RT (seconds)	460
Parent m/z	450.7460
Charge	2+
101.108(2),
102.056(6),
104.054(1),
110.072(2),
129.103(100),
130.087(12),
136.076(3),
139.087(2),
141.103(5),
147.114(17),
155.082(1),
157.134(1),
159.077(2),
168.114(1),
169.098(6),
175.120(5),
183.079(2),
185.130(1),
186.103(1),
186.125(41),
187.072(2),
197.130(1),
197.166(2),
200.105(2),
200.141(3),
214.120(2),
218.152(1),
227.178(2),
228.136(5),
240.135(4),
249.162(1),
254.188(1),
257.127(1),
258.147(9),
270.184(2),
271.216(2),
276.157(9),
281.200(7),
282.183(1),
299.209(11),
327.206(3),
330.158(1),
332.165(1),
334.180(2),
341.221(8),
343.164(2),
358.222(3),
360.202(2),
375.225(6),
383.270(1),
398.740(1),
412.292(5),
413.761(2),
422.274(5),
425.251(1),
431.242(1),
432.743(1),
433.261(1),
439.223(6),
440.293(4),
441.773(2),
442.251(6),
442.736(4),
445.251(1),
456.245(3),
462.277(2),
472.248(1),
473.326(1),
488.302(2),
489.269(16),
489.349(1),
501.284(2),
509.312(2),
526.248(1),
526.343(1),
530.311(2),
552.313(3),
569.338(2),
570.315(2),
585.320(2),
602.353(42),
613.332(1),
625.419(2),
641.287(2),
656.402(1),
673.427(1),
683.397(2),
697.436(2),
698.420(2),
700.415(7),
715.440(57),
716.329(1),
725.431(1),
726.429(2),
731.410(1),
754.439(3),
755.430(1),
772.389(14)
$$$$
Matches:
1. KGYIYEK (confidence 0.99)
Monoisotopic mass: 899.4753 Da
Mass error: +2.4 ppm
Bonds covered: 6 of 6
From protein: Arginine--tRNA ligase (argS, A0A8S0W6D8)
Observed mass: 899.477 Da
Order not shown by the fragments: none
Peak labels:
129.103 y(1)-H2O
186.125 b(2)
147.114 y(1)
772.389 y(6)
130.087 y(1)-NH3
276.157 y(2)
258.147 y(2)-H2O
102.056 imm E
169.098 b(2)-NH3
439.223 y(3)
552.313 y(4)
136.076 imm Y
334.180 internal GYI
101.108 a(1)
462.277 b(4)
332.165 b(3)-NH3
168.114 b(2)-H2O
445.251 b(4)-NH3
Another precursor seems to contribute: AQGLVQAGR [z=2] - y(1) 175.120, b(2) 200.105, b(3) 257.127, y(4) 431.242, y(5) 530.311, y(7) 700.415

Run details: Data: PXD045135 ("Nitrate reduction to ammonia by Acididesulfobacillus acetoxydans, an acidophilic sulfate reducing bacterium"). Source organism: Acididesulfobacillus acetoxydans. Cells sonicated, proteins reduced, alkylated, captured by protein aggregation capture, trypsin digested, C8 cleanup; nanoLC EASY-nLC1000 C18 50 min gradient, Orbitrap Exploris 480 DDA, MaxQuant LFQ. Experimental condition: strain: DSM 29876; material: cells; medium: anoxic basal medium with glycerol and yeast extract; time: mid-exponential phase; treatment: sulfate as electron acceptor (20 mM sulfate). Digested with trypsin. Instrument: Orbitrap Exploris 480 (fragmentation by HCD).